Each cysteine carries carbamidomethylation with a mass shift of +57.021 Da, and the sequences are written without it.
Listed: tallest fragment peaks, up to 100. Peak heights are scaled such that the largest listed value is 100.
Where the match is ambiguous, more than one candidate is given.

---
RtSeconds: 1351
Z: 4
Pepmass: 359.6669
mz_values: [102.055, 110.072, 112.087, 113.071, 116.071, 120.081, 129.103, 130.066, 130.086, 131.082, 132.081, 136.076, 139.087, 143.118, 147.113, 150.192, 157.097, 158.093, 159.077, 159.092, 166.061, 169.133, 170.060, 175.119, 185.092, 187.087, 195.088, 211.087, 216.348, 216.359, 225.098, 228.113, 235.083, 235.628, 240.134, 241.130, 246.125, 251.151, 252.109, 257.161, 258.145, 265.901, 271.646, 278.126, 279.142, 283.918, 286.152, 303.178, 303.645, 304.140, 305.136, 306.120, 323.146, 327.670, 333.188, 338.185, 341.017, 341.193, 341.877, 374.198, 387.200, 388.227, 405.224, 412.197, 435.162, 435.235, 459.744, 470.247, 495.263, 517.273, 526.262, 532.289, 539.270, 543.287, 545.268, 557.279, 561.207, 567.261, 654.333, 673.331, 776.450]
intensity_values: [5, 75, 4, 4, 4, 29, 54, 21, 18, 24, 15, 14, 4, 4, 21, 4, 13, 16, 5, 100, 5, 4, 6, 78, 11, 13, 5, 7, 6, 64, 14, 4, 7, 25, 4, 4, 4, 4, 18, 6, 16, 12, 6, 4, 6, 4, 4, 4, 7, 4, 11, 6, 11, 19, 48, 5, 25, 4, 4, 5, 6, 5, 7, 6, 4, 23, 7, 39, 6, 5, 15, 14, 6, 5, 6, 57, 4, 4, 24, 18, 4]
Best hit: ANHEGSWPSHGTR (confidence 99%)
Modifications: none
Elemental formula: C60H86N22O20
Precursor mass error: -0.3 ppm
Bonds covered: 6 of 12
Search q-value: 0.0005
Species: Homo sapiens
Observed mass: 1434.638 Da
Stretches of unproven order: A1-H3, E4-W7, G11-T12
Fragment assignments: 159.092 Imm-W | 175.119 y1 | 110.072 Imm-H | 557.279 y5 | 333.188 y3 | 470.247 y4 | 235.628 y4^2 | 131.082 GT-28 internal | 654.333 y6 | 327.670 y6^2 | 252.109 NH internal | 158.093 a2 | 225.098 SH internal | 157.097 PS-28 internal | 305.136 b3-18 | 323.146 b3 | 185.092 PS internal | 539.270 y5-18 | 412.197 y7-17^2 | 279.142 y5^2 | 306.120 b3-17 | 102.055 Imm-E | 195.088 HG internal | 159.077 GT internal | 435.162 b4-17 | 112.087 Imm-R-17

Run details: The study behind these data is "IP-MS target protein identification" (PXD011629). Conditions of this sample: material: SDS-PAGE gel band of immunoprecipitate; treatment: immunoprecipitation with monoclonal antibody; extract: antibody pull-down, in-gel digest. Digestion of the proteins employed trypsin. Ions fragmented via HCD.